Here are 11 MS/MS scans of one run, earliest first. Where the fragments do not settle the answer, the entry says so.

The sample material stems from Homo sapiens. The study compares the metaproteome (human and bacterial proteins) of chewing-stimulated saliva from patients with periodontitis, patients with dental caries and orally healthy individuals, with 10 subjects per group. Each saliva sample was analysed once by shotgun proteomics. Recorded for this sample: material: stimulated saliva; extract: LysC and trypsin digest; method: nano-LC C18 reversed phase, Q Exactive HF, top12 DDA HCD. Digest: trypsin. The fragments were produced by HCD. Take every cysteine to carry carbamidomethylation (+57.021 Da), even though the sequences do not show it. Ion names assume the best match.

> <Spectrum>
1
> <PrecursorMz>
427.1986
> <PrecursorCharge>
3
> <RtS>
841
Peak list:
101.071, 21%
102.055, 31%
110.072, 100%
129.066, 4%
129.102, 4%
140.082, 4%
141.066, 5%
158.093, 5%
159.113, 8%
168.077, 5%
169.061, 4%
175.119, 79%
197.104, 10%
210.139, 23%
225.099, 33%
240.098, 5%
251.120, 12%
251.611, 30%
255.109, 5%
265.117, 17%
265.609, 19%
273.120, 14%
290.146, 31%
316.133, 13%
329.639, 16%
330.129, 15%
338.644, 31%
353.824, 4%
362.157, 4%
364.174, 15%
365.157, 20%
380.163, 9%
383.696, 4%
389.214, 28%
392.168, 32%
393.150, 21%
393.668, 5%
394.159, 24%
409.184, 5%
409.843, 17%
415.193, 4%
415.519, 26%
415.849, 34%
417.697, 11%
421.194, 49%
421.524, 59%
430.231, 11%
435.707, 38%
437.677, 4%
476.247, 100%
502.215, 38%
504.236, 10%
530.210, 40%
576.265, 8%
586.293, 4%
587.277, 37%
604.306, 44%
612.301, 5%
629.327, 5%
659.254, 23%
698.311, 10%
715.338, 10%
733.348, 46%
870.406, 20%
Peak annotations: 101.071 [a(1)], 102.055 [imm(E)], 110.072 [imm(H)], 158.093 [a(2)], 168.077 [b(2)-H2O], 169.061 [b(2)-NH3], 175.119 [y(1)], 197.104 [internal SH-CO], 225.099 [internal SH], 255.109 [b(3)-H2O], 265.117 [b(5)-H2O++], 265.609 [b(5)-NH3++], 273.120 [b(3)], 290.146 [y(2)], 329.639 [b(6)-H2O++], 330.129 [b(6)-NH3++], 338.644 [b(6)++], 362.157 [internal SHH], 389.214 [y(3)], 392.168 [b(4)-H2O], 393.150 [b(4)-NH3], 393.668 [b(7)-H2O++], 394.159 [b(7)-NH3++], 421.194 [prec-H2O+++], 421.524 [prec-NH3+++], 435.707 [y(7)++], 437.677 [b(8)-NH3++], 476.247 [y(4)], 504.236 [y(8)++], 530.210 [b(5)-NH3], 576.265 [y(10)++], 586.293 [y(5)-H2O], 587.277 [y(5)-NH3], 604.306 [y(5)], 659.254 [b(6)-NH3], 715.338 [y(6)-H2O], 733.348 [y(6)], 870.406 [y(7)]
Putative peptide: QGSHHEQSVDR, leaning; or QGSHHEQSVN(deam)R, doubtful
The evidence is split between these peptides.
Measured neutral mass: 1278.574 Da

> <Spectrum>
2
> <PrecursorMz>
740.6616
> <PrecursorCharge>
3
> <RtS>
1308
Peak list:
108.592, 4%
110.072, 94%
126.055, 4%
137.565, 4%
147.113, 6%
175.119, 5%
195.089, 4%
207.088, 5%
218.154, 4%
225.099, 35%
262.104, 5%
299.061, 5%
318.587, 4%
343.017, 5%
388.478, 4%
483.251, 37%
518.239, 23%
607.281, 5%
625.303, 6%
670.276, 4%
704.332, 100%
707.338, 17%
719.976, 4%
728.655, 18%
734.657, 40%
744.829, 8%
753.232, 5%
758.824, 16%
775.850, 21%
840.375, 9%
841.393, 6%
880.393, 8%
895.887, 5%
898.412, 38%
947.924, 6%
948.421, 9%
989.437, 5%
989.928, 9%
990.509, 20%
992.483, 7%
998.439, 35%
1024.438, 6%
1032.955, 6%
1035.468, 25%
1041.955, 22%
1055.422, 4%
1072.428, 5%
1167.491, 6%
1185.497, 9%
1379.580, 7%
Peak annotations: 110.072 [imm(H)], 175.119 [y(1)], 195.089 [internal HG], 207.088 [b(2)-H2O], 225.099 [b(2)], 262.104 [internal SSS], 518.239 [y(11)++], 607.281 [y(7)], 625.303 [y(13)++], 670.276 [b(6)], 704.332 [y(8)], 734.657 [prec-H2O+++], 758.824 [b(14)++], 775.850 [y(16)++], 840.375 [y(17)++], 841.393 [y(9)], 880.393 [y(10)-H2O], 895.887 [y(18)-NH3++], 898.412 [y(10)], 947.924 [y(19)++], 948.421 [y(19)++ isotope], 989.437 [y(20)-H2O++], 989.928 [y(20)-NH3++], 998.439 [y(20)++], 1032.955 [y(21)-H2O++], 1035.468 [y(11)], 1041.955 [y(21)++], 1072.428 [b(10)], 1167.491 [b(11)-H2O], 1185.497 [b(11)], 1379.580 [b(13)]
Putative peptide: HSTSQEGQ(deam)DTIHGHPGSSSGGR, confident
Molecular formula: C87H134N32O37; Bond coverage: 13 of 21; Measured neutral mass: 2218.963 Da; Order not fixed by the main ion series: S4-Q5, G7-D9, G16-G21

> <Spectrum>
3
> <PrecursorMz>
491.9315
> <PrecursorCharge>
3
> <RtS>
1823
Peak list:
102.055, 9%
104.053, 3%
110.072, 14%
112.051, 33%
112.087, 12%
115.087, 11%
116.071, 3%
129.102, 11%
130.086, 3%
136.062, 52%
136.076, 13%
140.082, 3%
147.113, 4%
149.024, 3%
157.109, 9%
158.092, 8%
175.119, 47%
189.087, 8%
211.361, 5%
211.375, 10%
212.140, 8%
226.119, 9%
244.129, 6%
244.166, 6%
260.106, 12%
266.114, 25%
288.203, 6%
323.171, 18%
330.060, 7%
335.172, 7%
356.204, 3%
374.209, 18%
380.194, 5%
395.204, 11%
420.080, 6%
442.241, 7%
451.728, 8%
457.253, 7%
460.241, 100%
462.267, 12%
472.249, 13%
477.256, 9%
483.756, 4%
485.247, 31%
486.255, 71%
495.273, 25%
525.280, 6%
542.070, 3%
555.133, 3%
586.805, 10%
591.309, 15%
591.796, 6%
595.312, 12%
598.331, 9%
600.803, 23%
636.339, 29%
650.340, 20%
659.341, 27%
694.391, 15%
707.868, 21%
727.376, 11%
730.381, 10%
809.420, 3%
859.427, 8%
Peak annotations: 102.055 [imm(E)], 112.087 [imm(R-NH3)], 157.109 [y(1)-H2O], 158.092 [y(1)-NH3], 175.119 [y(1)], 189.087 [internal TS], 356.204 [b(3)], 374.209 [y(6)++], 442.241 [b(7)++], 457.253 [a(4)], 462.267 [y(4)], 485.247 [b(4)], 486.255 [prec-NH3+++], 495.273 [y(8)++], 586.805 [y(10)-NH3++], 591.309 [y(5)], 591.796 [b(10)-H2O++], 595.312 [y(10)++], 598.331 [b(5)], 600.803 [b(10)++], 650.340 [b(11)++], 659.341 [y(11)++], 727.376 [b(6)], 730.381 [y(6)-NH3], 859.427 [y(7)-NH3]
Putative peptide: RQAEIERETSVR, confident
Molecular formula: C59H104N22O22; Bond coverage: 10 of 11; Measured neutral mass: 1472.773 Da; Order not fixed by the main ion series: T9-S10

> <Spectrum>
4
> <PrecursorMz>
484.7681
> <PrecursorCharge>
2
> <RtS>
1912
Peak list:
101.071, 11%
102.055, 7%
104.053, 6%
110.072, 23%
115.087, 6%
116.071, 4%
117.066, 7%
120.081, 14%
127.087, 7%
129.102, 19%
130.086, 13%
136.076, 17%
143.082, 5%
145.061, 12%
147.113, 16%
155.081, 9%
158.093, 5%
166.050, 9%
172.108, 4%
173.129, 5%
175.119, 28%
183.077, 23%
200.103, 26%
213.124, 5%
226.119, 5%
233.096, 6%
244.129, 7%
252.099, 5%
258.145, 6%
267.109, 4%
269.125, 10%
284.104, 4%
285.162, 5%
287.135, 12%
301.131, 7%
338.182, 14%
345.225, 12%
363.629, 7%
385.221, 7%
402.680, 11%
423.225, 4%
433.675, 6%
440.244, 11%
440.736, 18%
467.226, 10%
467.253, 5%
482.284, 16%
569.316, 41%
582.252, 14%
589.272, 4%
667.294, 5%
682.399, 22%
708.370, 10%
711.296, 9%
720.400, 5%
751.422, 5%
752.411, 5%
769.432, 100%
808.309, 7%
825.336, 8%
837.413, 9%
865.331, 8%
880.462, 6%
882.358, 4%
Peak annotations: 101.071 [imm(Q)], 110.072 [imm(H)], 158.093 [y(1)-NH3], 172.108 [a(2)], 175.119 [y(1)], 183.077 [b(2)-NH3], 200.103 [b(2)], 269.125 [b(3)-H2O], 285.162 [y(5)++], 287.135 [b(3)], 338.182 [internal LSH], 345.225 [y(3)], 385.221 [y(7)++], 440.244 [y(8)-H2O++], 440.736 [y(8)-NH3++], 482.284 [y(4)], 569.316 [y(5)], 682.399 [y(6)], 751.422 [y(7)-H2O], 752.411 [y(7)-NH3], 769.432 [y(7)], 880.462 [y(8)-NH3]
Putative peptide: AQSLSHGLR, confident
Molecular formula: C40H69N15O13; Bond coverage: 6 of 8; Measured neutral mass: 967.522 Da; Order not fixed by the main ion series: A1-Q2, G7-L8

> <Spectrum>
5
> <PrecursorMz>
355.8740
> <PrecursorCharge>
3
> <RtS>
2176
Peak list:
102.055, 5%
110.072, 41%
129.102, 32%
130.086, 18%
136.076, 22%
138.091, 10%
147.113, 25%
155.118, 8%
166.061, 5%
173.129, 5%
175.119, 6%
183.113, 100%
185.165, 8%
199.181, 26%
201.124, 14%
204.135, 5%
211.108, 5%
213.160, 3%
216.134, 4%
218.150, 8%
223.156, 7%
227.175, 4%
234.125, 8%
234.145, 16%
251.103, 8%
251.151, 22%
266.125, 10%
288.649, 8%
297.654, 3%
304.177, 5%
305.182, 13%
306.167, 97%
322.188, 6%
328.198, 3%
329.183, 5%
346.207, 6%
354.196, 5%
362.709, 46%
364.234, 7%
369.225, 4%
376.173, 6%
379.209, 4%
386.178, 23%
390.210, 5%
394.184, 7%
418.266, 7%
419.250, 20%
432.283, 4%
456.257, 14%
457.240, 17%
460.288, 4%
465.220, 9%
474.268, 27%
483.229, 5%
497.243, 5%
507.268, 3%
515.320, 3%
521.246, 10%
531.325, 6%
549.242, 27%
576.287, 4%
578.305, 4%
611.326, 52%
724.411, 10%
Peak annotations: 102.055 [a(1)], 110.072 [imm(H)], 129.102 [y(1)-H2O], 130.086 [y(1)-NH3], 147.113 [y(1)], 185.165 [internal VL-CO], 199.181 [internal LL-CO], 201.124 [a(2)], 211.108 [b(2)-H2O], 213.160 [internal VL], 218.150 [y(2)], 223.156 [internal LH-CO], 227.175 [internal LL], 251.151 [internal LH], 266.125 [internal HQ], 297.654 [y(5)-NH3++], 306.167 [y(5)++], 328.198 [y(3)-H2O], 329.183 [y(3)-NH3], 346.207 [y(3)], 354.196 [y(6)-NH3++], 362.709 [y(6)++], 364.234 [internal LLH], 379.209 [internal LHQ], 394.184 [internal HQQ], 419.250 [y(7)++], 456.257 [y(4)-H2O], 457.240 [y(4)-NH3], 465.220 [internal HQQA], 474.268 [y(4)], 507.268 [internal LHQQ], 611.326 [y(5)], 724.411 [y(6)]
Putative peptide: Q(deam)VLLHQQAK, confident
Molecular formula: C47H80N14O14; Bond coverage: 7 of 8; Measured neutral mass: 1064.600 Da; Order not fixed by the main ion series: Q1-V2

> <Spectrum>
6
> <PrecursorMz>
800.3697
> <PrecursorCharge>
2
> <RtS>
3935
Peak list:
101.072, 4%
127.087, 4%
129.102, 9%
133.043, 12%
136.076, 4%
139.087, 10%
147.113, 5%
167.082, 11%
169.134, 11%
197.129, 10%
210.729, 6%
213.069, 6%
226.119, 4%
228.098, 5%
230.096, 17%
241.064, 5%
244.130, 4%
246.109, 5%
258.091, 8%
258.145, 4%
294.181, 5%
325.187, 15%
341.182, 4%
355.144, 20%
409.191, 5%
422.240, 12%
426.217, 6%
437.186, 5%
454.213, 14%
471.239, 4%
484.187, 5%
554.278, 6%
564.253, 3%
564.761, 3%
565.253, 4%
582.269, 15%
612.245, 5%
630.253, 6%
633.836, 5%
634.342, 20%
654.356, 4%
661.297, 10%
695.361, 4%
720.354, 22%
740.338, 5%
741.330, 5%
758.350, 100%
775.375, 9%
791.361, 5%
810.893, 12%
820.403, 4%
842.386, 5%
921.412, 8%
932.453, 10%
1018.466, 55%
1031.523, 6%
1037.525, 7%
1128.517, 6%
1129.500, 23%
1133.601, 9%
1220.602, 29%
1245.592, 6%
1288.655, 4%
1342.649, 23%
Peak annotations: 101.072 [imm(Q)], 129.102 [y(1)-H2O], 133.043 [a(1)], 136.076 [imm(Y)], 147.113 [y(1)], 169.134 [internal PV-CO], 197.129 [internal PV], 226.119 [internal QP], 230.096 [a(2)], 258.091 [b(2)], 258.145 [y(2)-H2O], 294.181 [internal PPV], 325.187 [internal PVQ], 355.144 [b(3)], 422.240 [internal PPVQ], 426.217 [a(4)], 454.213 [b(4)], 554.278 [a(5)], 582.269 [b(5)], 612.245 [internal PPCQQ(deam)], 661.297 [y(5)], 720.354 [y(12)++], 741.330 [y(6)-NH3], 758.350 [y(6)], 791.361 [prec-H2O++], 842.386 [b(7)], 921.412 [y(7)], 1018.466 [y(8)], 1129.500 [y(9)-NH3], 1245.592 [y(10)], 1342.649 [y(11)]
Putative peptide: CPPVQPYPPCQQ(deam)K, tentative; or CPPVQPYPPCQ(deam)QK, tentative
Too few site-determining ions to place the modification firmly.
Measured neutral mass: 1598.725 Da

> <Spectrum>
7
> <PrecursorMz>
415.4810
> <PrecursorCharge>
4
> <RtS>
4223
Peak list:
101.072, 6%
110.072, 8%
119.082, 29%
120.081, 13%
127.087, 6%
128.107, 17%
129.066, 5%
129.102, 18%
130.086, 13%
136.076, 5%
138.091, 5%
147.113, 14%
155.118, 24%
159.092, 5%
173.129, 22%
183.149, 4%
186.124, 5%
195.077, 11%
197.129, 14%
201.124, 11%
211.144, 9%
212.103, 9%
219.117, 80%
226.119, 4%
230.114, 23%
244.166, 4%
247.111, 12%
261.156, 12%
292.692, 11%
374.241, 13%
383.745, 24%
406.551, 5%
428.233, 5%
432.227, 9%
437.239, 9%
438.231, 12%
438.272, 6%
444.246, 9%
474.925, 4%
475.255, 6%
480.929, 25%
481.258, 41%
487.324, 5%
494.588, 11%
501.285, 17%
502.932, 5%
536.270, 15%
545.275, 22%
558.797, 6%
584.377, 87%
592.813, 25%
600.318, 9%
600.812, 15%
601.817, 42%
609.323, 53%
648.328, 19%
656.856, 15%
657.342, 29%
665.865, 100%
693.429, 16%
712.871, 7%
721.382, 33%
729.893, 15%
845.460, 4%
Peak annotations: 101.072 [imm(Q)], 129.102 [y(1)-H2O], 130.086 [y(1)-NH3], 147.113 [y(1)], 159.092 [imm(W)], 173.129 [a(2)], 201.124 [b(2)], 406.551 [y(9)+++], 444.246 [y(10)+++], 501.285 [y(7)++], 558.797 [y(8)++], 600.318 [y(9)-H2O++], 600.812 [y(9)-NH3++], 609.323 [y(9)++], 656.856 [y(10)-H2O++], 665.865 [y(10)++], 721.382 [y(11)-NH3++], 729.893 [y(11)++], 845.460 [y(6)]
Putative peptide: VTQLTDRWQRIDK, confident
Molecular formula: C72H119N23O22; Bond coverage: 7 of 12; Measured neutral mass: 1657.895 Da; Order not fixed by the main ion series: V1-T2, W8-D12

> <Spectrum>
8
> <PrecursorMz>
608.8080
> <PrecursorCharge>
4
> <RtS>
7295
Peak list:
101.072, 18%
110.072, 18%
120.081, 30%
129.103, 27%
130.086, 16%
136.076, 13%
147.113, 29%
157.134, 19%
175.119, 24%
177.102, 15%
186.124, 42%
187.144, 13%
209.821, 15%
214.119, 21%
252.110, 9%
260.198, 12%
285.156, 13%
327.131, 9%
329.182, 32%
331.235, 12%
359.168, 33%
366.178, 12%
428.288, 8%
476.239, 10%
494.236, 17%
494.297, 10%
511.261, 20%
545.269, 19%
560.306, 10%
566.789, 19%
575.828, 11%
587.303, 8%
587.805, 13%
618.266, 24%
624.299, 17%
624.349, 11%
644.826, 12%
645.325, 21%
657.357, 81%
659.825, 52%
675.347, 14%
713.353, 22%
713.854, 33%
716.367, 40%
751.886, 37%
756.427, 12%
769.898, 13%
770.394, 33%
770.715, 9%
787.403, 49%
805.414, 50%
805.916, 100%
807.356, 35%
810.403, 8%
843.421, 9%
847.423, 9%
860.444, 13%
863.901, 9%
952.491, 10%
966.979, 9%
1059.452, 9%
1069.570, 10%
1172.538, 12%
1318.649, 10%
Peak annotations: 101.072 [imm(Q)], 129.103 [y(1)-H2O], 130.086 [y(1)-NH3], 147.113 [y(1)], 260.198 [y(2)], 329.182 [internal SLQ], 331.235 [y(3)], 366.178 [b(6)++], 566.789 [y(10)++], 618.266 [b(5)], 659.825 [y(12)++], 716.367 [y(13)++], 751.886 [y(14)++], 787.403 [y(15)++], 1318.649 [y(12)]
Putative peptide: (carb)-KQCASLQAAIADAEQRGEMALK, leaning; or K(carb)QCASLQAAIADAEQRGEMALK, doubtful
Too few site-determining ions to place the modification firmly.
Measured neutral mass: 2431.203 Da

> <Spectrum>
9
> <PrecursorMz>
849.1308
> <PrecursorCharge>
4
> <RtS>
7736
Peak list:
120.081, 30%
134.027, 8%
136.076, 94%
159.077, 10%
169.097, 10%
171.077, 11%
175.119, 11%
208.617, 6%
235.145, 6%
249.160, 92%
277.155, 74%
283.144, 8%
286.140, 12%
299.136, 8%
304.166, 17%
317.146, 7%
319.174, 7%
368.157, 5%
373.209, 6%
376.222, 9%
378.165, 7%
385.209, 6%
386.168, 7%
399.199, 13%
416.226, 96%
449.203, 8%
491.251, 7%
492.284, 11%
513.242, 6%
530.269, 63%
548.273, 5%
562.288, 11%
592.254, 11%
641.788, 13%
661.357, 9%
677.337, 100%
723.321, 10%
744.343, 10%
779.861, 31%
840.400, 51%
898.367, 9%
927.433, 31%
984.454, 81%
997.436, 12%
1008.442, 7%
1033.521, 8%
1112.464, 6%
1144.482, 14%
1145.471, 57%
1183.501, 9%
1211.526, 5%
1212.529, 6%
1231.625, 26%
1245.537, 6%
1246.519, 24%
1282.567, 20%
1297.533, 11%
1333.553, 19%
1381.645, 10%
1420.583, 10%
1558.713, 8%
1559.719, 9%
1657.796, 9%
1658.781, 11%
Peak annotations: 120.081 [imm(F)], 136.076 [imm(Y)], 159.077 [internal SA], 175.119 [y(1)], 208.617 [y(4)++], 249.160 [a(2)], 277.155 [b(2)], 286.140 [internal VDA], 317.146 [internal SAGT], 319.174 [y(3)], 376.222 [b(3)], 378.165 [internal YVD], 385.209 [internal VDAV], 399.199 [y(4)-NH3], 416.226 [y(4)], 449.203 [internal YVDA], 491.251 [b(4)], 513.242 [y(5)-NH3], 530.269 [y(5)], 562.288 [b(5)], 661.357 [b(6)], 677.337 [y(6)], 744.343 [b(13)++], 779.861 [b(14)++], 840.400 [y(7)], 927.433 [y(8)], 984.454 [y(9)], 1144.482 [y(10)], 1245.537 [y(11)], 1558.713 [b(14)], 1559.719 [b(14) isotope], 1657.796 [b(15)]
Putative peptide: IYVDAVINHMCGNAVSAGTSSTCGSYFNPGSR as its M+1 isotope, fairly confident
Molecular formula: C142H218N42O49S3; Bond coverage: 18 of 31; Measured neutral mass: 3392.494 Da (M+1 peak); Order not fixed by the main ion series: I1-Y2, I7-N13, S16-S21, G30-S31

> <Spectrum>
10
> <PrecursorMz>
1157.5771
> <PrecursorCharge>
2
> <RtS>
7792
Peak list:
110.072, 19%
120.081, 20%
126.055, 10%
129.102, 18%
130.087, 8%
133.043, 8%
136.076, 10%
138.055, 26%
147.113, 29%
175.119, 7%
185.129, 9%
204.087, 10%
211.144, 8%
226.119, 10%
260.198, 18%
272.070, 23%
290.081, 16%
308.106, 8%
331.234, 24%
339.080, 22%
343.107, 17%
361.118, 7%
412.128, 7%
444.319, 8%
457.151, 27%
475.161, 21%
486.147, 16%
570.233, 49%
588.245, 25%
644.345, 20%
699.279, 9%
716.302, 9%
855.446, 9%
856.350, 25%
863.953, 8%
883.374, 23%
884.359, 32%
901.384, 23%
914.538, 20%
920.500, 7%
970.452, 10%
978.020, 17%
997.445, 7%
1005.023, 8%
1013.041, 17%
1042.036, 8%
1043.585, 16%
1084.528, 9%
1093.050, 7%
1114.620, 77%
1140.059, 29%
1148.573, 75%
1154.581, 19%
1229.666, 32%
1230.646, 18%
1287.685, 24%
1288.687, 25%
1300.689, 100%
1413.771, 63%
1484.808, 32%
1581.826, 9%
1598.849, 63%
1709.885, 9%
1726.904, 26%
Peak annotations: 129.102 [y(1)-H2O], 130.087 [y(1)-NH3], 133.043 [imm(C(cam))], 147.113 [y(1)], 185.129 [internal AI], 260.198 [y(2)], 272.070 [b(2)-H2O], 290.081 [b(2)], 331.234 [y(3)], 343.107 [b(3)-H2O], 361.118 [b(3)], 444.319 [y(4)], 457.151 [b(4)-H2O], 475.161 [b(4)], 570.233 [b(5)-H2O], 588.245 [b(5)], 699.279 [b(6)-NH3], 716.302 [b(6)], 855.446 [y(16)-NH3++], 863.953 [y(16)++], 883.374 [b(8)-H2O], 884.359 [b(8)-NH3], 901.384 [b(8)], 914.538 [y(8)], 920.500 [y(17)++], 997.445 [b(9)-NH3], 1013.041 [y(19)++], 1043.585 [y(9)], 1084.528 [b(20)++], 1093.050 [y(20)++], 1114.620 [y(10)], 1148.573 [prec-H2O++], 1300.689 [y(12)], 1413.771 [y(13)], 1484.808 [y(14)], 1581.826 [y(15)-NH3], 1598.849 [y(15)], 1709.885 [y(16)-NH3], 1726.904 [y(16)]
Putative peptide: Q(deam)CANLQNAIADAEQRGELALK, confident
Molecular formula: C95H160N30O35S; Bond coverage: 16 of 20; Measured neutral mass: 2313.140 Da; Order not fixed by the main ion series: A10-D11, Q14-E17

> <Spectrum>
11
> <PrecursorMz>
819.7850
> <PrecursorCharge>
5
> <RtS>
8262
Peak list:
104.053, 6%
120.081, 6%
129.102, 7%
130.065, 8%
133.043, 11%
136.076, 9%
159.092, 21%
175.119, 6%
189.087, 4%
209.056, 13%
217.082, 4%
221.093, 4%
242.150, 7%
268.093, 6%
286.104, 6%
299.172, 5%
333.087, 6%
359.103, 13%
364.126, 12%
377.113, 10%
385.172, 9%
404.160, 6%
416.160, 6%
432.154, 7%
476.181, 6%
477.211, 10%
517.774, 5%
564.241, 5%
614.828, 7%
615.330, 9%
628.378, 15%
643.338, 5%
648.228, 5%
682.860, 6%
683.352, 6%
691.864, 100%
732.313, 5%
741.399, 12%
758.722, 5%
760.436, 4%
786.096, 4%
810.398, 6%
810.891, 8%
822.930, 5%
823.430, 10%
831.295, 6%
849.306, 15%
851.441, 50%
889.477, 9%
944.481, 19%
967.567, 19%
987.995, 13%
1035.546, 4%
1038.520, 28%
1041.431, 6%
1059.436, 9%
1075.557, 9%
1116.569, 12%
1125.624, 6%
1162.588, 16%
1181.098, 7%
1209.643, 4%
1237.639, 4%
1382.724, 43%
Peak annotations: 104.053 [imm(M)], 133.043 [imm(C(cam))], 136.076 [imm(Y)], 159.092 [imm(W)], 175.119 [y(1)], 189.087 [a(2)], 217.082 [b(2)], 221.093 [internal GY], 242.150 [internal LQ], 299.172 [internal LQG], 333.087 [internal CDG], 359.103 [b(3)-H2O], 377.113 [b(3)], 416.160 [internal PCGT], 432.154 [internal CVGD], 476.181 [b(4)], 628.378 [y(6)], 643.338 [y(12)++], 648.228 [b(6)], 682.860 [y(13)-H2O++], 683.352 [y(13)-NH3++], 691.864 [y(13)++], 741.399 [y(14)++], 822.930 [y(15)++], 823.430 [y(15)++ isotope], 831.295 [b(9)-H2O], 849.306 [b(9)], 851.441 [y(16)++], 944.481 [y(17)++], 967.567 [y(9)], 987.995 [y(18)++], 1038.520 [y(19)++], 1041.431 [b(11)-H2O], 1059.436 [b(11)], 1116.569 [y(21)++], 1382.724 [y(13)]
Putative peptide: DTCVGDSGGPLMCDGVLQGVTSWGYVPCGTPNKPSVAVR as its M+1 isotope, leaning; or DTCVGDSGGPLMCDGVLQ(deam)GVTSWGYVPCGTPNKPSVAVR, doubtful
Deamidation and a 13C precursor both add about 1 Da.
Measured neutral mass: 4093.889 Da (M+1 peak)